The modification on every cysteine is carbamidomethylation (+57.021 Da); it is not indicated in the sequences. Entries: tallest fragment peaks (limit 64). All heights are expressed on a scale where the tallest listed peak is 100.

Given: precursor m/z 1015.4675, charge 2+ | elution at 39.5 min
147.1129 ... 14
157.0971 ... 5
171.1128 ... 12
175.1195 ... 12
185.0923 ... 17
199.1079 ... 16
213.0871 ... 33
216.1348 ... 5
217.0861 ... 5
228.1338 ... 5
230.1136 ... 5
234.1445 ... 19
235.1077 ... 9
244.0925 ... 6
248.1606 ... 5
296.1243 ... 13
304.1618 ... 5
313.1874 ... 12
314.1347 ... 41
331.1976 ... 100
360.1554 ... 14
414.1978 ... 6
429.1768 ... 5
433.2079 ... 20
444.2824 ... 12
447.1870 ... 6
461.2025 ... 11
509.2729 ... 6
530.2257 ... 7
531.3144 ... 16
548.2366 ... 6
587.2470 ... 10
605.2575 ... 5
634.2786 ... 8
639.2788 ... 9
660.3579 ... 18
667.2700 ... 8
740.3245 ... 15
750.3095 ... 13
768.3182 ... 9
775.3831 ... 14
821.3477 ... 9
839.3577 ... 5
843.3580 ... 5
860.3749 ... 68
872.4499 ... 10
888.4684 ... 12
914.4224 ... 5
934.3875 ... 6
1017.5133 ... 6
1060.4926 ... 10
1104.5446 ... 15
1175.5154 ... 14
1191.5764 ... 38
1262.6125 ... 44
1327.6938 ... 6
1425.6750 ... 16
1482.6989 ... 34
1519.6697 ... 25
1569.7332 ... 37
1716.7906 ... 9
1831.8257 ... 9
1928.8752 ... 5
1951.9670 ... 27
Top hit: TPDFSGYASSELDESLPSK
Confidence in the match: almost certain
Other contenders: none
Mods: none | Formula: C88H132N20O35 | Monoisotopic mass: 2028.9164 Da | Error: +2.0 ppm | Bond coverage: 18 of 18 | Stretches of unproven order: none
Peaks accounted for: 331.1976: y3 | 1262.6125: y12 | 314.1347: b3 | 1191.5764: y11 | 1569.7332: y15 | 1482.6989: y14 | 213.0871: internal-PD | 433.2079: a4 | 234.1445: y2 | 660.3579: y6 | 185.0923: internal-PS | 199.1079: b2 | 531.3144: y5 | 1425.6750: y13 | 1104.5446: y10 | 740.3245: a7 | 360.1554: internal-PDF | 775.3831: y7 | 147.1129: y1 | 750.3095: b7-H2O | 296.1243: b3-H2O | 444.2824: y4 | 888.4684: y8 | 171.1128: a2 | 313.1874: y3-H2O | 461.2025: b4 | 587.2470: b6-H2O | 768.3182: b7 | 235.1077: internal-FS | 1831.8257: y17 | 1716.7906: y16 | 821.3477: b8-H2O | 667.2700: internal-PDFSGY | 530.2257: b5-H2O | 1017.5133: y9 | 447.1870: internal-PDFS | 548.2366: b5 | 216.1348: y2-H2O | 1928.8752: y18 | 839.3577: b8 | 605.2575: b6 | 157.0971: internal-PS-CO

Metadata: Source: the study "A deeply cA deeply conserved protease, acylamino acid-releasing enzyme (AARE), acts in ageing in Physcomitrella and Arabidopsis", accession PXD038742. The study examines the role of acylamino acid-releasing enzymes (AARE), proteases acting on oxidized proteins, in plant ageing in the moss Physcomitrella and in Arabidopsis. Proteomics here covers immunoprecipitations of Citrine-tagged PpAARE isoforms from Physcomitrella protonema to identify the tagged protein and its interaction partners, including other AARE isoforms. Sample conditions: organism: Physcomitrella patens. Protease used: trypsin. MS/MS acquired on Q Exactive.